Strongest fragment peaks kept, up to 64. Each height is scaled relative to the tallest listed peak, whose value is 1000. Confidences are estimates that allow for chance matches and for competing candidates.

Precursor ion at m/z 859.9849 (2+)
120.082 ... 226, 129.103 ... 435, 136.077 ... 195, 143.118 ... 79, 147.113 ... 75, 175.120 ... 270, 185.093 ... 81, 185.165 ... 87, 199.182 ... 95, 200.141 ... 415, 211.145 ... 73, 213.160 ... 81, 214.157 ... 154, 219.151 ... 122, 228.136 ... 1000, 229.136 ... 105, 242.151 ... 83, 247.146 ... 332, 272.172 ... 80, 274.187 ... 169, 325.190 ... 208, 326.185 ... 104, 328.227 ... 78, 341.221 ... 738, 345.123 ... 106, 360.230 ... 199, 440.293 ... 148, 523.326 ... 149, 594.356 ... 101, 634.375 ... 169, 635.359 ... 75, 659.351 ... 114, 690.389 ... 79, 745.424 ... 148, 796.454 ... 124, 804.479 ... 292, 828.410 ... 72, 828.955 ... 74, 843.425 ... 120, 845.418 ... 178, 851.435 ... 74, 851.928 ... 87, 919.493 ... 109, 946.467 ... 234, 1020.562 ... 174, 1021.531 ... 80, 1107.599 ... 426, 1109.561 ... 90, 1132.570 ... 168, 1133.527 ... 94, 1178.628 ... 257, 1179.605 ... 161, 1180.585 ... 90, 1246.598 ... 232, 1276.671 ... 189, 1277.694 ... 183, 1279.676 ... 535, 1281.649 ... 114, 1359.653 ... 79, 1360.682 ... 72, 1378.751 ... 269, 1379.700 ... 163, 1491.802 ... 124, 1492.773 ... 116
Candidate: (cam)-VALVTASTDGIGFAIAR, probability 0.70; or none of these, probability 0.30
Observed mass: 1717.955 Da
What each peak is:
120.082 immonium F
129.103 a1
175.120 y1
185.165 LV-28 internal
200.141 a2
213.160 LV internal
228.136 b2
229.136 y2-17
341.221 b3
440.293 b4
523.326 b5-18
594.356 b6-18
634.375 y6
804.479 y8
919.493 y9
1020.562 y10
1107.599 y11
1178.628 y12
1279.676 y13
1378.751 y14
1491.802 y15

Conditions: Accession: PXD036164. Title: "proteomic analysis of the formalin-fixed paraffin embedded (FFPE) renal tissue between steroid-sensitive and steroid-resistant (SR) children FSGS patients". Sample organism: Homo sapiens. Conditions of this sample: material: kidney biopsy, formalin-fixed paraffin-embedded; clinical group: focal segmental glomerulosclerosis (children). Enzyme: trypsin. The fragmentation method was HCD, and the measurements were made on Q Exactive HF.